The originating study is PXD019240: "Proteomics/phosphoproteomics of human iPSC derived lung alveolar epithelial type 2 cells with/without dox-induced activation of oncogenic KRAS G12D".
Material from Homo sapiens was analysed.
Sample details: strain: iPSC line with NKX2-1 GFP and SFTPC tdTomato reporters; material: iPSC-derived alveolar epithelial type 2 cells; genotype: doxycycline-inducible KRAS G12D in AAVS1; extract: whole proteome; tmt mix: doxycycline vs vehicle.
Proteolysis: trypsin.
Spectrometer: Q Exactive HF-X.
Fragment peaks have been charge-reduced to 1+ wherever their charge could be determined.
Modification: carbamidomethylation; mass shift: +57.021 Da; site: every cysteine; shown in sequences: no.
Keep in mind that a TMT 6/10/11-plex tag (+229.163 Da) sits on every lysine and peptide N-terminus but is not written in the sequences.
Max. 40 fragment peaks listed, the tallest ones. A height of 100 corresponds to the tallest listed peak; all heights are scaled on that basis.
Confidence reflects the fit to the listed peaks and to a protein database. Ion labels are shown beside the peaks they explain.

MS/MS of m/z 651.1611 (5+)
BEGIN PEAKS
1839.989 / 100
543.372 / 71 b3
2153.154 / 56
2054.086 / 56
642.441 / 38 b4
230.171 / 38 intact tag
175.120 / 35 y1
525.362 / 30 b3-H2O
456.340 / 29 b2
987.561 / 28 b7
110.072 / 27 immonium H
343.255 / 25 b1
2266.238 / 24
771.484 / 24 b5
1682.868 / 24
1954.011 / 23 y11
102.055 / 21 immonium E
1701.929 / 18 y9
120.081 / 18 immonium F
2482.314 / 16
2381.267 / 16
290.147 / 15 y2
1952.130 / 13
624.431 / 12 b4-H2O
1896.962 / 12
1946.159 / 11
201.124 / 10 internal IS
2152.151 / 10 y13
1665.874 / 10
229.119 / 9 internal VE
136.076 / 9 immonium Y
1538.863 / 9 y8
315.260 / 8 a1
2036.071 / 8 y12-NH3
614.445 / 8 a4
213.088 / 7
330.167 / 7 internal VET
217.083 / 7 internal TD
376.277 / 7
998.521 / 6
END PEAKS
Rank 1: LISVETDIVVDHYKEEKFEDR
Match confidence: 99%
Formula: C138[13C]12H238N31[15N]3O45 | Monoisotopic mass: 3250.7694 Da | Precursor mass error: -0.1 ppm | Explained intensity: 60% | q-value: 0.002 | Protein match: Heat shock protein 75 kDa, mitochondrial (TRAP1, Q12931) | Species: Homo sapiens | Neutral mass: 3250.769 Da